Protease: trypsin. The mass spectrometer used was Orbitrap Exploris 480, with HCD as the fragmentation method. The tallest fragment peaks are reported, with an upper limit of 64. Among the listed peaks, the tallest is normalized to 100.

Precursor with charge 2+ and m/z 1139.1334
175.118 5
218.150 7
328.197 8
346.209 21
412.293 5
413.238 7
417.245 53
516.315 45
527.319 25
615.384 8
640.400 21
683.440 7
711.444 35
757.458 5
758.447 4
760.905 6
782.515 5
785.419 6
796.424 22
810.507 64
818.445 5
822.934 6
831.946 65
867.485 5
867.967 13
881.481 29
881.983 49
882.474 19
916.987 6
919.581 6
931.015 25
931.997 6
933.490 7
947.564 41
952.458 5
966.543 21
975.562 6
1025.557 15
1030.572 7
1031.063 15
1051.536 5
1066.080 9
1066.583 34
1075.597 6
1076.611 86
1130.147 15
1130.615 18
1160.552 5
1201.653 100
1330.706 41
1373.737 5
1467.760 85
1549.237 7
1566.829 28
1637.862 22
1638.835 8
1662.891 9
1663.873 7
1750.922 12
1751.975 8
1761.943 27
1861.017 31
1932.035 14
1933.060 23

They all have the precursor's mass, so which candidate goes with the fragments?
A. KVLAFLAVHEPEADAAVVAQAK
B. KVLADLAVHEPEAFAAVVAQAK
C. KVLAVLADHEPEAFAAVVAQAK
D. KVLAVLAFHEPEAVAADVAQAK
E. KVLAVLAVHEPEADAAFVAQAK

It is B, KVLADLAVHEPEAFAAVVAQAK. The b and y ion matches total 21 for A, 34 for B, 29 for C, 15 for D and 15 for E.

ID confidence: 0.99
Peaks accounted for: y2 218.150, y3-H2O 328.197, y3 346.209, b4 412.293, int LADL 413.238, y4 417.245, y5 516.315, b5 527.319, y6 615.384, b6 640.400, a7 683.440, b7 711.444, y8 757.458, b14++ 760.905, a8 782.515, b15++ 796.424, b8 810.507, b16-H2O++ 822.934, b16++ 831.946, b17++ 881.481, b17++ M+1 881.983, b18++ 931.015, y18++ 933.490, b9 947.564, b19++ 966.543, y10 975.562, y20++ 1025.557, b20++ 1030.572, b21++ 1066.080, y21-NH3++ 1066.583, b10 1076.611, precursor-NH3++ 1130.615, y12 1201.653, y13 1330.706, b13 1373.737, y14 1467.760, y15 1566.829, y16 1637.862, b16 1662.891, b17 1761.943, b18 1861.017, b19 1932.035